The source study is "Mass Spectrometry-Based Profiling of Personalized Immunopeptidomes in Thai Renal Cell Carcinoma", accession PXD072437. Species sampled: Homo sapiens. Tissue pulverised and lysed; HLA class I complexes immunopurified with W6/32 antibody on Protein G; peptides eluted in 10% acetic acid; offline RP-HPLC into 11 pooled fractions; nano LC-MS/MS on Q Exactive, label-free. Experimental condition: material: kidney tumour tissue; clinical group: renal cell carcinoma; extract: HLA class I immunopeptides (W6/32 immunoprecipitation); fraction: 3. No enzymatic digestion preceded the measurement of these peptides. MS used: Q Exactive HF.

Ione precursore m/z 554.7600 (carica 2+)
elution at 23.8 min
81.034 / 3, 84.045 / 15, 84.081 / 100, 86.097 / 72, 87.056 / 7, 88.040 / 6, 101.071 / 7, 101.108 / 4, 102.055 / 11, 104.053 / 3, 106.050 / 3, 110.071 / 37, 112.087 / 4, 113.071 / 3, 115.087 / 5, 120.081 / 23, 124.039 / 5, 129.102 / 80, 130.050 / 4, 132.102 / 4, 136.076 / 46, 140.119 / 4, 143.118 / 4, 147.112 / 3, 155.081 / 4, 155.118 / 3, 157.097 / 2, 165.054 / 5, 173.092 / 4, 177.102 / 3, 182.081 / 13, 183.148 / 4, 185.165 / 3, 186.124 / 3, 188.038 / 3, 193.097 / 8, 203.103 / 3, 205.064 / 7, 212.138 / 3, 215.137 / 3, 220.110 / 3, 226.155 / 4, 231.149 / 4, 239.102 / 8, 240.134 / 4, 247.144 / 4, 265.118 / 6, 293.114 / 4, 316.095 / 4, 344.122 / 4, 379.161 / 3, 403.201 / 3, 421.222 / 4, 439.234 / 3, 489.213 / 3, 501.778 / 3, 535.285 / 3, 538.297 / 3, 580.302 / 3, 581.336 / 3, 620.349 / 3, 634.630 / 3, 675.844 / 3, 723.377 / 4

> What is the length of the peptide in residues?
Residues: 9.

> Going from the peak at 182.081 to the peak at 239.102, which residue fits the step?
They sit 57.021 apart, and that matches glycine (G) (residue mass 57.021).

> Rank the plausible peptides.
KYFVQGM(ox)GY (confidence 99%)

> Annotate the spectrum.
182.081 is y1; 239.102 is y2; 439.234 is b3; 538.297 is b4; 723.377 is b6; 379.161 is y4-CH4SO; 421.222 is b3-H2O; 101.108 is a1; 84.045 is imm(Q-NH3); 84.081 is imm(K-NH3); 101.071 is imm(Q); 104.053 is imm(M); 120.081 is imm(F); 136.076 is imm(Y)

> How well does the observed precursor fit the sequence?
By calculation the m/z is 554.7602, which means an error of -0.4 ppm.

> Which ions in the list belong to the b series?
b3, b4 and b6.